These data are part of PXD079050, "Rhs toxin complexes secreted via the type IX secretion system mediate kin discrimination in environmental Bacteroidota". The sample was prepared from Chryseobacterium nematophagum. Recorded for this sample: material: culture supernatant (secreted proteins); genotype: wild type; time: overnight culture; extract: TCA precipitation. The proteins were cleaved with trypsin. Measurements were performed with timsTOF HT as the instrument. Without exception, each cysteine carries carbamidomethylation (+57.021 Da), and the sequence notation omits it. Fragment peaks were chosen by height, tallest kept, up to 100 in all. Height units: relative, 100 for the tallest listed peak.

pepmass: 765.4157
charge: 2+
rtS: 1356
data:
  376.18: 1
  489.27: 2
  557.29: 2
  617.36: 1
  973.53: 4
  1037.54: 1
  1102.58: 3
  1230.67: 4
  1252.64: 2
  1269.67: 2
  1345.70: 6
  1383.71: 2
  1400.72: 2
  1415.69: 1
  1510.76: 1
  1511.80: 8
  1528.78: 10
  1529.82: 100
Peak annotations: 376.18 y3, 489.27 y4, 617.36 y5, 973.53 y9, 1102.58 y10, 1230.67 y11, 1345.70 y12, 557.29 b5, 1269.67 b12, 1383.71 b13, 1252.64 b12-NH3, 1529.82 prec
Interpretation: AIDKEGGLEKLDNK, probability 0.99
Mods: none
Molecular formula: C65H112N18O24
Precursor mass error: +4.7 ppm
Intensity explained: 84%
Cleavages seen: 9 of 13
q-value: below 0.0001
Source protein: RHS repeat-associated core domain-containing protein (D1632_15395, A0A3M7L9P9)
Organism: Chryseobacterium nematophagum
Observed mass: 1528.817 Da